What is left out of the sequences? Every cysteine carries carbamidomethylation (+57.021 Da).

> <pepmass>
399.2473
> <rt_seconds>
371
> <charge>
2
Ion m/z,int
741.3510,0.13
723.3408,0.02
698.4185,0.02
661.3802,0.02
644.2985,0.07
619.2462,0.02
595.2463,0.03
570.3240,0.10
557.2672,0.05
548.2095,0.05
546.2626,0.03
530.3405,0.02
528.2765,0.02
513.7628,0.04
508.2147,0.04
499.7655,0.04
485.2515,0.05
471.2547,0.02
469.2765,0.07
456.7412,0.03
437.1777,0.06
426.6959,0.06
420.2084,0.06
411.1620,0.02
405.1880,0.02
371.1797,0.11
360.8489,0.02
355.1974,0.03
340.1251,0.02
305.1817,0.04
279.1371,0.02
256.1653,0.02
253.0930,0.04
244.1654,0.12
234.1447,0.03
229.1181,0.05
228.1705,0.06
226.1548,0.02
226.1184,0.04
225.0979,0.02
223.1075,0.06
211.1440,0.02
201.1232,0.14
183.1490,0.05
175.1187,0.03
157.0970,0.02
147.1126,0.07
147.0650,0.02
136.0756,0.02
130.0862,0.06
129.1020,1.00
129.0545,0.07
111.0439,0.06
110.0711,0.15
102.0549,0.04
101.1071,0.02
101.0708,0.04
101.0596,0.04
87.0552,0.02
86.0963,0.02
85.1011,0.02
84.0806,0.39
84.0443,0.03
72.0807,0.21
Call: VKTPQPK (0.99)
Mods: none | Intensity explained: 52% | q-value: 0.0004 | Protein's organism: Homo sapiens
Annotated peaks:
m/z 129.1020: y1-H2O
m/z 84.0806: immonium K-NH3
m/z 72.0807: immonium V
m/z 244.1654: y2
m/z 570.3240: y5
m/z 469.2765: y4
m/z 147.1126: y1
m/z 130.0862: y1-NH3
m/z 228.1705: b2
m/z 101.0708: immonium Q
m/z 84.0443: immonium Q-NH3
m/z 355.1974: y3-NH3
m/z 698.4185: y6
m/z 211.1440: b2-NH3
m/z 226.1548: y2-H2O
m/z 101.1071: immonium K
Another precursor seems to contribute: VKVEPSHDASK, charge 3, m/z 399.55; its peaks: y2 234.1447, y3 305.1817, y4 420.2084, y5 557.2672, y6 644.2985, y7 741.3510

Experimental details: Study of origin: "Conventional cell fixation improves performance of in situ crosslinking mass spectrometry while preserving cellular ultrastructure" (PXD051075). Species in the dataset: Escherichia coli and Homo sapiens. Recorded for this sample: strain: A549; material: cells; treatment: 4% formaldehyde fixation; dose: 1 mM labeling reagent; time: 30 min labeling; medium: Ham's F-12K with 10% FBS. The protease here was trypsin. Spectra from Orbitrap Eclipse, fragmentation method HCD.